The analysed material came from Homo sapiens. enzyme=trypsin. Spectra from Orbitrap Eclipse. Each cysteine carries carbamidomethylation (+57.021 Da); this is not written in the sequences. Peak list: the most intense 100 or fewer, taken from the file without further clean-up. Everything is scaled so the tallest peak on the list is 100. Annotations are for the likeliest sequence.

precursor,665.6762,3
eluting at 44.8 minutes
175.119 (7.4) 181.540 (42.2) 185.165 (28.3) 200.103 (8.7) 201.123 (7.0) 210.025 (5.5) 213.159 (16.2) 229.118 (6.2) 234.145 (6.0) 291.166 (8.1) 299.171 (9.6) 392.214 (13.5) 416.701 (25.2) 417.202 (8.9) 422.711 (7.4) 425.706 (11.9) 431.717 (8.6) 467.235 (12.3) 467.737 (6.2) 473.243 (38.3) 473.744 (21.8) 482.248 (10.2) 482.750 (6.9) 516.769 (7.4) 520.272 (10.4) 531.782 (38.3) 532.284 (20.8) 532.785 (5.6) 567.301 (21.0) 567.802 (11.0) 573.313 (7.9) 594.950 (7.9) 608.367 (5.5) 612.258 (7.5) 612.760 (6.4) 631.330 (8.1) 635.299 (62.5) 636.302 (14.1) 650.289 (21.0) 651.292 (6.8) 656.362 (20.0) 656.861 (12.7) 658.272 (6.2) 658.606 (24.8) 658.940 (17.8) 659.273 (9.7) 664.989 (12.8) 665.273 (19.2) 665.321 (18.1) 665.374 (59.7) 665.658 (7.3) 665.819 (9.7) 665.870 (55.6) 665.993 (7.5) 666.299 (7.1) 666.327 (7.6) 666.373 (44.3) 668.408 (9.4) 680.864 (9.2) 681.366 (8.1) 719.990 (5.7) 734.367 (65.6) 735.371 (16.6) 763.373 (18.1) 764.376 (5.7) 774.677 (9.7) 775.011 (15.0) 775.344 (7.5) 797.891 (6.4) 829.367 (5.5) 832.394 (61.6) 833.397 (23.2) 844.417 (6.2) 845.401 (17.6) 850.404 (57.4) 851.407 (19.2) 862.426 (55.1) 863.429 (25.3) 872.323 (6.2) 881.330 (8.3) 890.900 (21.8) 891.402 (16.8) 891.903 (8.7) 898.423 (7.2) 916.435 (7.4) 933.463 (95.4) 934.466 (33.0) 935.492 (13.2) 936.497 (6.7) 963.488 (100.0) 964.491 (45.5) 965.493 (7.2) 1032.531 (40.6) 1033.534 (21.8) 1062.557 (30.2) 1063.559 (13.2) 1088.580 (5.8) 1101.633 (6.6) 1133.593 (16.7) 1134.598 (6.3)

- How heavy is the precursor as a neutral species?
  The expression (m/z − 1.00728) × 3 evaluates to 1994.007 Da.

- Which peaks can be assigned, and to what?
  185.165 = int. IV-CO; 200.103 = int. AQ; 201.123 = int. IS; 213.159 = int. IV; 229.118 = int. DI; 234.145 = y2; 291.166 = y3; 299.171 = int. VAQ; 392.214 = y4; 416.701 = b7-H2O^2; 417.202 = b7-H2O^2 13C; 422.711 = y8-H2O^2; 425.706 = b7^2; 431.717 = y8^2; 467.235 = y9^2; 467.737 = y9^2 13C; 473.243 = b8-H2O^2; 473.744 = b8-H2O^2 13C; 482.248 = b8^2; 482.750 = b8^2 13C; 516.769 = y10^2; 520.272 = y5; 531.782 = b9^2; 532.284 = b9^2 13C; 532.785 = b9^2 13C2; 567.301 = b10^2; 567.802 = b10^2 13C; 573.313 = y11^2; 631.330 = b11^2; 635.299 = y6; 636.302 = y6 13C; 650.289 = b5; 651.292 = b5 13C; 680.864 = b12^2; 681.366 = b12^2 13C; 734.367 = y7; 735.371 = y7 13C; 763.373 = b6; 764.376 = b6 13C; 832.394 = b7-H2O; 833.397 = b7-H2O 13C; 844.417 = y8-H2O; 845.401 = y8-NH3; 850.404 = b7; 851.407 = b7 13C; 862.426 = y8; 863.429 = y8 13C; 916.435 = y9-NH3; 933.463 = y9; 934.466 = y9 13C; 935.492 = a8; 936.497 = a8 13C; 963.488 = b8; 964.491 = b8 13C; 965.493 = b8 13C2; 1032.531 = y10; 1033.534 = y10 13C; 1062.557 = b9; 1063.559 = b9 13C; 1133.593 = b10; 1134.598 = b10 13C

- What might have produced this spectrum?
  RQSYDISIVAQVDQTGSK
Conf.: firm, 99%

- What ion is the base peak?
  The ion b8 accounts for m/z 963.488: the first 8 residues (RQSYDISI), charge 1+.